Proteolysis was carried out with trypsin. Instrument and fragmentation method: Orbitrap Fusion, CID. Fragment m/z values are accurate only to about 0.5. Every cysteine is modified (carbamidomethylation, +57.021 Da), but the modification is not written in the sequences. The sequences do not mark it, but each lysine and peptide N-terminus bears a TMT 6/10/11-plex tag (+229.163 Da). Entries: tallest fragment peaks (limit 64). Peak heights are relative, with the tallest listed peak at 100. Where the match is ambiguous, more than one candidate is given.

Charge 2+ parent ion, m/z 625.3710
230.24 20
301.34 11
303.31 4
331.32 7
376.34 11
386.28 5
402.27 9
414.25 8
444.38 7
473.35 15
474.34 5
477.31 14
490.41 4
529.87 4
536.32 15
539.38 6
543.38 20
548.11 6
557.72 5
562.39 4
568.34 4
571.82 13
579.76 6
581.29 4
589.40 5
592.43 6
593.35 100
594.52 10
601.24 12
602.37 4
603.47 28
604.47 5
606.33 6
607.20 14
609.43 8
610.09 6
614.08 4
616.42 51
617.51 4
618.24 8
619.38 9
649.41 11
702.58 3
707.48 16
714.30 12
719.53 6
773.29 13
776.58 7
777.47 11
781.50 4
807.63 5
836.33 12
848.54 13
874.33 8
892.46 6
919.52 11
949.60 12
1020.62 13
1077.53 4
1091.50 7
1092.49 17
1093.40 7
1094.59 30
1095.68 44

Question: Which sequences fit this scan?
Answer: TAAQLCK (0.99)

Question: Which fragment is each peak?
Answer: 376.34 y1+, 536.32 y2+, 649.41 y3+, 777.47 y4+, 848.54 y5+, 919.52 y6+, 331.32 b1+, 402.27 b2+, 473.35 b3+, 601.24 b4+, 714.30 b5+, 874.33 b6+, 303.31 a1+, 616.42 prec-H2O++, 474.34 b3+ 13C, 602.37 b4+ 13C

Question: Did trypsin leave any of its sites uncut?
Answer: Count: 0.

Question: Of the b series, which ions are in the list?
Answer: b1, b2, b3, b4, b5 and b6.